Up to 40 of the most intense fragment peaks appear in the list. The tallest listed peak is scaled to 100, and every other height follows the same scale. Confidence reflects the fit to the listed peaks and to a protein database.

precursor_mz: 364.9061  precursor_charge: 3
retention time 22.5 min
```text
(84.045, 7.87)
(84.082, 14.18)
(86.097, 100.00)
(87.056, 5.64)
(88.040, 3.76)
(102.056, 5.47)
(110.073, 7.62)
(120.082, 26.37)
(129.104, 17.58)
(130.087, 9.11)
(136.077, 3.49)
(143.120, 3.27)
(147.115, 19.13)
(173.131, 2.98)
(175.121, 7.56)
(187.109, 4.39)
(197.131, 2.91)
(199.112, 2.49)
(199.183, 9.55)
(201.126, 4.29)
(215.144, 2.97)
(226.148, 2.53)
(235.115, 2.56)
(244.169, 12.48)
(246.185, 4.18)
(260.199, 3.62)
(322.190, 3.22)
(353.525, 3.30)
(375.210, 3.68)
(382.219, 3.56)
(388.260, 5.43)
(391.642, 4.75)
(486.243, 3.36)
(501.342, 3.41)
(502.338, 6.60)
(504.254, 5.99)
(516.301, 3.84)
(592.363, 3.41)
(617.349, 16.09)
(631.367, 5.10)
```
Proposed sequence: QRPPLIAAVK
Estimated confidence: high
Also possible: none found
Bonds covered: 5 of 9
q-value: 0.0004
Protein match: H/ACA ribonucleoprotein complex subunit DKC1 (DKC1, O60832)
Location: 182-191
Order not fixed by the main ion series: Q1-P3, P4-L5
Peak assignments:
ion	m/z
immonium Q-NH3	84.05
immonium K-NH3	84.08
immonium L/I	86.10
y1-H2O	129.10
y1-NH3	130.09
y1	147.12
y2	246.19
b3	382.22
y4	388.26
y5	501.34
b5	592.36

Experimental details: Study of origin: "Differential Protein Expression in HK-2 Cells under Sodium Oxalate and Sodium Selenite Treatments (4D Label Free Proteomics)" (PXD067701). The sample was sourced from Homo sapiens. Proteolysis was carried out with trypsin. Data were collected with HCD fragmentation on Q Exactive.